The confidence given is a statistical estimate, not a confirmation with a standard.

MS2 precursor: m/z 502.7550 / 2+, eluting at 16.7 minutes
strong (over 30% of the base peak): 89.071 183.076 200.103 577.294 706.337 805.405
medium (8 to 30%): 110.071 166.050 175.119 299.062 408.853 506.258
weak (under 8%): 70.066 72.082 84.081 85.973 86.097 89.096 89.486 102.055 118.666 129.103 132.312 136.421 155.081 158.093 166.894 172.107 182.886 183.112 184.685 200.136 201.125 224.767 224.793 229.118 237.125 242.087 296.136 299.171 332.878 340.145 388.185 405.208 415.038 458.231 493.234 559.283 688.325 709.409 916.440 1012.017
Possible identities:
1. AQVEATTER [99%]
Modified residues: none
Molecular formula: C40H69N13O17
Calculated mass: 1003.4934 Da
Mass error: +2.0 ppm
Bonds covered: 6 of 8
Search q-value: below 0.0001
Marked peaks: [(175.12, "y1"), (405.21, "y3"), (506.26, "y4"), (577.29, "y5"), (706.34, "y6"), (805.41, "y7"), (200.10, "b2"), (299.17, "b3"), (158.09, "y1-NH3"), (388.19, "y3-NH3"), (559.28, "y5-H2O"), (688.33, "y6-H2O"), (916.44, "y8-NH3"), (458.23, "y8-H2O^2"), (183.08, "b2-NH3"), (172.11, "a2"), (201.13, "VE-CO internal"), (229.12, "VE internal"), (72.08, "immonium V"), (102.06, "immonium E")]

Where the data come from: The sample was prepared from Streptomyces peucetius subsp. caesius. Proteins were digested with trypsin. Acquisition: HCD on Q Exactive HF.